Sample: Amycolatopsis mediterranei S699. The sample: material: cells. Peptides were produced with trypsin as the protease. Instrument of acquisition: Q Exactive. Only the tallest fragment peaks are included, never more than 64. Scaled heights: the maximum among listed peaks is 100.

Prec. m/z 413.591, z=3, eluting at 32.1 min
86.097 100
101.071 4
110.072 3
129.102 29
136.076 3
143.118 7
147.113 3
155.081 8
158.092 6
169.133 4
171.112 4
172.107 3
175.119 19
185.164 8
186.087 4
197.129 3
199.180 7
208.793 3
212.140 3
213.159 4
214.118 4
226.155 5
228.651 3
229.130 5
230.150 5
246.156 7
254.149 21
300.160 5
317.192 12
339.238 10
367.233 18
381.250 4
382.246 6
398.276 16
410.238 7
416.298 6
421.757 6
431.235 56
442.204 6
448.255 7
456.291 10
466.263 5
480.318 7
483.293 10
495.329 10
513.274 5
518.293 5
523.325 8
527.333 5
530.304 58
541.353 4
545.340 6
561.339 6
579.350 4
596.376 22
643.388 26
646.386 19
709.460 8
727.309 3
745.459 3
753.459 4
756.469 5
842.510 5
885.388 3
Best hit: TKPGVIIVNAAR, fairly high, 95%
Modified residues: none; Chemical formula: C55H99N17O15; Monoisotopic mass: 1237.7507 Da; Backbone bonds with an ion: 8 of 11; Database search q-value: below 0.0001; Organism: Amycolatopsis mediterranei; Measured neutral mass: 1237.751 Da; Order not fixed by the main ion series: T1-K2, P3-V5
Identified fragments:
86.097 100 Imm-L/I
101.071 4 n/a
110.072 3 n/a
129.102 29 n/a
136.076 3 n/a
143.118 7 n/a
147.113 3 n/a
155.081 8 int(PG)
158.092 6 y1-NH3
169.133 4 n/a
171.112 4 n/a
172.107 3 n/a
175.119 19 y1
185.164 8 int(VI-CO)
186.087 4 int(NA)
197.129 3 n/a
199.180 7 n/a
208.793 3 n/a
212.140 3 b2-H2O
213.159 4 int(VI)
214.118 4 int(VN)
226.155 5 int(KP)
228.651 3 n/a
229.130 5 y2-NH3
230.150 5 b2
246.156 7 y2
254.149 21 int(PGV)
300.160 5 n/a
317.192 12 y3
339.238 10 n/a
367.233 18 int(PGVI)
381.250 4 n/a
382.246 6 int(KPGV)
398.276 16 n/a
410.238 7 n/a
416.298 6 n/a
421.757 6 n/a
431.235 56 y4
442.204 6 n/a
448.255 7 n/a
456.291 10 n/a
466.263 5 b5-NH3
480.318 7 int(PGVII)
483.293 10 b5
495.329 10 n/a
513.274 5 y5-NH3
518.293 5 n/a
523.325 8 n/a
527.333 5 n/a
530.304 58 y5
541.353 4 n/a
545.340 6 n/a
561.339 6 n/a
579.350 4 b6-NH3
596.376 22 b6
643.388 26 y6
646.386 19 n/a
709.460 8 b7
727.309 3 n/a
745.459 3 n/a
753.459 4 n/a
756.469 5 y7
842.510 5 n/a
885.388 3 n/a
Probable second peptide in the scan: KLGVPVTELRK (3+, m/z 413.93): y1 147.113, b4 398.276, y3 416.298, b5 495.329, y4 545.340, y5 646.386, y6 745.459, y7 842.510